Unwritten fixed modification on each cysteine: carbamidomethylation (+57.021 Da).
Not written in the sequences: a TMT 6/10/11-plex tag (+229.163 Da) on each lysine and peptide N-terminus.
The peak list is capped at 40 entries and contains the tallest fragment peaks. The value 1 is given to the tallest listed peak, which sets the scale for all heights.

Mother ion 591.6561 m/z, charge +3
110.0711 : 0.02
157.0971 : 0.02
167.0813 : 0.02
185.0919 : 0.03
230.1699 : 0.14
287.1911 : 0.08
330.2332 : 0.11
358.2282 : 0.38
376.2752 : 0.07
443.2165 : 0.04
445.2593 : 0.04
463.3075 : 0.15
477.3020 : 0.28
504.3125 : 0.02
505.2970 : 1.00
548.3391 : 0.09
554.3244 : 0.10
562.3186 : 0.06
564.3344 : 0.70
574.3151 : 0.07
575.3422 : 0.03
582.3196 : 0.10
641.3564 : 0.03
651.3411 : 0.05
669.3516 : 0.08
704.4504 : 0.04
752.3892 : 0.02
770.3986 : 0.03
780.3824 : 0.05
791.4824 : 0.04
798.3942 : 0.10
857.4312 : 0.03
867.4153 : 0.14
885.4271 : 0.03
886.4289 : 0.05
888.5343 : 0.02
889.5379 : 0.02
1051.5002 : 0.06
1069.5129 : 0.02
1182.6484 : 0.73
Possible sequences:
1. QSHSESPSLQSK (prob. 99%)
Calculated mass: 1771.9470 Da; Precursor error: -0.3 ppm; Explained intensity: 37%; Backbone bonds with an ion: 10 of 11; Source protein: Serine/arginine repetitive matrix protein 2 (SRRM2, Q9UQ35); Organism: Homo sapiens; Precursor neutral mass: 1771.946 Da; Order taken from the database: L9-Q10
Ion assignments: {"358.2282": "b1", "463.3075": "y2", "867.4153": "b6-H2O", "230.1699": "tag ion", "330.2332": "a1", "582.3196": "b3", "798.3942": "b5", "554.3244": "a3", "669.3516": "b4", "376.2752": "y1", "1051.5002": "b8-H2O", "651.3411": "b4-H2O", "780.3824": "b5-H2O", "443.2165": "b6^2", "704.4504": "y4", "791.4824": "y5", "445.2593": "b2", "770.3986": "a5", "885.4271": "b6", "857.4312": "a6", "641.3564": "a4", "110.0711": "imm H", "1069.5129": "b8", "888.5343": "y6"}

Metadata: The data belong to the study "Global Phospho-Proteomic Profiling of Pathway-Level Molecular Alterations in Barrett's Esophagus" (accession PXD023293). The sample was taken from Homo sapiens. The sample: material: esophageal biopsy; multiplexed: Barrett's esophagus, paired adjacent normal and non-Barrett's control biopsies. Digestion enzyme: trypsin. Instrument of acquisition: Q Exactive HF-X. The peak lists were processed by MaxQuant, which moves fragments of known charge to their 1+ m/z.